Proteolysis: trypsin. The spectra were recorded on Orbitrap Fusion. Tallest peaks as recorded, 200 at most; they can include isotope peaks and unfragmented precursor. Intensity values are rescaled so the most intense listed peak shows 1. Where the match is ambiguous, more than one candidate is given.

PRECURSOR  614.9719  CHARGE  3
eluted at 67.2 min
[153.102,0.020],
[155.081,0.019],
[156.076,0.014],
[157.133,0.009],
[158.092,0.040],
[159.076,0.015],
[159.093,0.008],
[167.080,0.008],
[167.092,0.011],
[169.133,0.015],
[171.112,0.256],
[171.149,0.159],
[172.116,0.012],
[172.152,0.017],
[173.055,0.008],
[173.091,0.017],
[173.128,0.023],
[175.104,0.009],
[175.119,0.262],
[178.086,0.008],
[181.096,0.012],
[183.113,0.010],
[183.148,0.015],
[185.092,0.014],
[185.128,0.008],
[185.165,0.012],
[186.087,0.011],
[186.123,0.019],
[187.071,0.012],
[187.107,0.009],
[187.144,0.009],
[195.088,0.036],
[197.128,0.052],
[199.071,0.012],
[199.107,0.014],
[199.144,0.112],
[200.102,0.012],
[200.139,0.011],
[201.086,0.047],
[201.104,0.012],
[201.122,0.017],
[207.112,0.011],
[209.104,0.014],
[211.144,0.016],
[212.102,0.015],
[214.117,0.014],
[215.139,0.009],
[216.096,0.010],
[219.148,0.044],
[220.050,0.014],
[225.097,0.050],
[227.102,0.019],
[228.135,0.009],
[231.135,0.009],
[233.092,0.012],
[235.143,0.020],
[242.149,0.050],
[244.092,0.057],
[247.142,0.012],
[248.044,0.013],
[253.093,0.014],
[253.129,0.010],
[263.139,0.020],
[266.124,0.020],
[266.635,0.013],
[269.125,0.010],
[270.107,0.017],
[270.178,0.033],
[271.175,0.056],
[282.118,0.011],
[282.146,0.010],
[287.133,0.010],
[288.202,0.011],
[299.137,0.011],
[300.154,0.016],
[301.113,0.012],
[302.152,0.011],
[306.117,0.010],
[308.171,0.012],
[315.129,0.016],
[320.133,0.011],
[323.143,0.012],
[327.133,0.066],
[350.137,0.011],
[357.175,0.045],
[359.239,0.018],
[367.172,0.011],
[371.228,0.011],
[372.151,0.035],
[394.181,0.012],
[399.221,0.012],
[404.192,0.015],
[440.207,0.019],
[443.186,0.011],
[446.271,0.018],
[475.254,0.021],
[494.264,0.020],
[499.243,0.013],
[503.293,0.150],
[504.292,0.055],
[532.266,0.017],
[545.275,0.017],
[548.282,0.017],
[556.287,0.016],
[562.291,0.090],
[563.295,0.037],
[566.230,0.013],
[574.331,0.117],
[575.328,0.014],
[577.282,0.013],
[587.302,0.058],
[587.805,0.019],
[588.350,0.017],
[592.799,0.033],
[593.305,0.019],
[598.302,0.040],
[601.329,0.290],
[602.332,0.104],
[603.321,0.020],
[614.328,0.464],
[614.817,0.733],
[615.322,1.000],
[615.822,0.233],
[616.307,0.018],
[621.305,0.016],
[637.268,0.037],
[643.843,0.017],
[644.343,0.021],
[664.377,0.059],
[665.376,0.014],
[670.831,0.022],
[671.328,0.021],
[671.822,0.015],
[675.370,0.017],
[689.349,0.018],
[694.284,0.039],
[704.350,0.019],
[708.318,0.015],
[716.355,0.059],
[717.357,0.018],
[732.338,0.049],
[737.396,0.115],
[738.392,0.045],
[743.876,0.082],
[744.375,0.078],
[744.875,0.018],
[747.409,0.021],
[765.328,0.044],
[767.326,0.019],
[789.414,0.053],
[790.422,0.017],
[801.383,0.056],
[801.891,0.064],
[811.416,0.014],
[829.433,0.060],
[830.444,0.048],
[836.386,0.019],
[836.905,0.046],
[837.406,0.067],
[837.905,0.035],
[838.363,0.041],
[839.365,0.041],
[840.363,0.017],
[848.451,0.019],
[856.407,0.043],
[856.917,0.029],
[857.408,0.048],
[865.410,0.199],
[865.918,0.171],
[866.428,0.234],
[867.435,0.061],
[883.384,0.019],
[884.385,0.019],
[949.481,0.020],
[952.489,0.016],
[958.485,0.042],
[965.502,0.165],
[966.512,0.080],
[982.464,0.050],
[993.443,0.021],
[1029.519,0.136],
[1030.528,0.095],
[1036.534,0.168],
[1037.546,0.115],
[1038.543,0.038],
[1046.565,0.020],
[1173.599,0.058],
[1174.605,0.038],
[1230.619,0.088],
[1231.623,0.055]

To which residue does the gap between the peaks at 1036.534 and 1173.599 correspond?
The distance between the peaks is 137.065, which fits the residue mass of histidine (H), 137.059.

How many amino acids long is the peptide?
A total of 19 residues.

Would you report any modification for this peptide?
No, none.

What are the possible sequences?
LGADGAQGHAVEYAGSAIR, probability 99%

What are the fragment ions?
153.10 b(2)-H2O, 157.13 internal AI-CO, 158.09 y(1)-NH3, 159.08 internal SA, 159.09 y(1)-NH3 13C, 167.09 internal GH-CO, 171.11 b(2), 172.12 b(2) 13C, 173.06 internal DG, 175.12 y(1), 185.13 internal AI, 186.09 internal QG, 187.07 internal AD, 195.09 internal GH, 200.10 internal AQ, 209.10 internal HA, 216.10 internal AGS, 242.15 b(3), 244.09 internal GAD, 266.12 internal GHA, 271.18 y(2)-NH3, 282.15 internal AVE-H2O, 287.13 internal AGSA, 288.20 y(2), 300.15 internal AVE, 301.11 internal GADG, 308.17 internal HAV, 315.13 internal ADGA, 323.14 internal QGH, 357.18 b(4), 359.24 y(3), 372.15 internal DGAQ, 394.18 internal AQGH, 404.19 b(9)++, 446.27 y(4), 503.29 y(5), 504.29 y(5) 13C, 574.33 y(6), 577.28 y(18)+++, 587.30 y(11)++, 587.81 y(11)++ 13C, 670.83 y(13)-H2O++, 671.33 y(13)-H2O++ 13C, 737.40 y(7), 743.88 y(15)++, 744.38 y(15)++ 13C, 744.88 y(15)++ 13C2, 801.38 y(16)++, 801.89 y(16)++ 13C, 836.91 y(17)++, 837.41 y(17)++ 13C, 837.91 y(17)++ 13C2, 856.41 y(18)-H2O++, 865.41 y(18)++, 865.92 y(18)++ 13C, 866.43 y(8), 867.44 y(8) 13C, 965.50 y(9), 966.51 y(9) 13C, 1036.53 y(10), 1037.55 y(10) 13C, 1038.54 y(10) 13C2, 1173.60 y(11), 1174.61 y(11) 13C, 1230.62 y(12), 1231.62 y(12) 13C
Likely co-fragmented peptide: MQAHGQGGAIVNLSSAAAR/3 at m/z 613.65, with 562.29 y(6), 767.33 b(8), 789.41 y(8), 838.36 b(9)